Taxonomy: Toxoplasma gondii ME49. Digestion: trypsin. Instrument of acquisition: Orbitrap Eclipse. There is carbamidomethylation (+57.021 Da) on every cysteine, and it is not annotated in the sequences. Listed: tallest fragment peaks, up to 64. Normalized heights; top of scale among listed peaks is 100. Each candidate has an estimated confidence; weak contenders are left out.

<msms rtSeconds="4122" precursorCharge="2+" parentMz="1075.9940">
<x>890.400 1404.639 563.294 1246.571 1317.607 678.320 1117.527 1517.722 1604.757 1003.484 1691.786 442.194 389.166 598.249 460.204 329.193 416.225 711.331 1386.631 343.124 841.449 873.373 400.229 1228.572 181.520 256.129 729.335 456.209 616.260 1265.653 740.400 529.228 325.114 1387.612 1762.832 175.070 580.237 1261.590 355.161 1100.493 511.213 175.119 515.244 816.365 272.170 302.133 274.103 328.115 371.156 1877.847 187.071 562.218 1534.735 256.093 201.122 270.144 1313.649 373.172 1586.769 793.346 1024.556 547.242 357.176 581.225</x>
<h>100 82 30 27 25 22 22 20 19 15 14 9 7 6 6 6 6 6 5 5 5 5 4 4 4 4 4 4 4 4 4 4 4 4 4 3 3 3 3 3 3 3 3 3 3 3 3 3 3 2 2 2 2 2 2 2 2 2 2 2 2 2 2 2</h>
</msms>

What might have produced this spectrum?
SSVDASSISAENIPDDYAGPR - 99%

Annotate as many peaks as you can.
y8 890.400
y13 1404.639
y5 563.294
y11 1246.571
y12 1317.607
y6 678.320
y10 1117.527
y14 1517.722
y15 1604.757
y9 1003.484
y16 1691.786
b5-H2O 442.194
b4 389.166
b5 460.204
y3 329.193
y13-H2O 1386.631
y8-NH3 873.373
y4 400.229
b3-H2O 256.129
b8-H2O 729.335
b7-H2O 616.260
b6-H2O 529.228
y13-NH3 1387.612
y17 1762.832
b2 175.070
b13 1261.590
y10-NH3 1100.493
y1 175.119
b9-H2O 816.365
y2 272.170
internal SVD 302.133
internal DAS 274.103
internal PDD 328.115
b4-H2O 371.156
y18 1877.847
internal DA 187.071
internal DAS-H2O 256.093
internal SI 201.122
internal SVDA 373.172
y7 793.346
internal ENI 357.176

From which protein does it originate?
Serine/threonine-protein phosphatase (TGME49_251850, S8GAA8), residues 192 to 212.

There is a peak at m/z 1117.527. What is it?
The ion y10 accounts for m/z 1117.527: the last 10 residues (NIPDDYAGPR), charge 1+.

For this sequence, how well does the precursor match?
The error is -1.4 ppm relative to the theoretical m/z of 1075.9955.

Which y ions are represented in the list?
y1, y2, y3, y4, y5, y6, y7, y8, y9, y10, y11, y12, y13, y14, y15, y16, y17 and y18.